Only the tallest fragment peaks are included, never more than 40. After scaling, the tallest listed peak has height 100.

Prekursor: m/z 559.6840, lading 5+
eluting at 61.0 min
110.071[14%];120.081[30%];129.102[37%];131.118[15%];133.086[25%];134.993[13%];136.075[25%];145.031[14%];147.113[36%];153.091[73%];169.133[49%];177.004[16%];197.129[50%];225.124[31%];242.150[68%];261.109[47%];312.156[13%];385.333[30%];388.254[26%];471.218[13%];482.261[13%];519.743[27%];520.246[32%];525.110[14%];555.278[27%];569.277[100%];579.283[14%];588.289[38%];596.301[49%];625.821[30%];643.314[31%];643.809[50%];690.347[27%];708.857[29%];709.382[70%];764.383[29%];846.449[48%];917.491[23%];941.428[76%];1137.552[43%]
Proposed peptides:
* IYHQHFDPVIQLQEEAHLNTSFK [99%]
Formula: C128H188N34O37 | Calculated monoisotopic mass: 2793.3875 Da | Precursor error: -1.4 ppm | Bond coverage: 12 of 22 | Protein: MOB kinase activator 1B (MOB1B, Q7L9L4)
Labelled peaks: 110.07 is immonium H | 120.08 is immonium F | 129.10 is y1-H2O | 136.08 is immonium Y | 147.11 is y1 | 169.13 is internal PV-CO | 197.13 is internal PV | 242.15 is internal IQ | 312.16 is internal DPV | 471.22 is b7++ | 482.26 is y4 | 519.74 is b8++ | 520.25 is b8++ isotope | 569.28 is b9++ | 579.28 is y5-NH3 | 588.29 is y10++ | 596.30 is y5 | 625.82 is b10++ | 643.31 is y11-H2O++ | 643.81 is y11-NH3++ | 708.86 is y12++ | 709.38 is y6 | 764.38 is y13-NH3++ | 846.45 is y7 | 917.49 is y8 | 941.43 is b7 | 1137.55 is b9

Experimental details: Taxon: Homo sapiens. Fragmentation mode: HCD.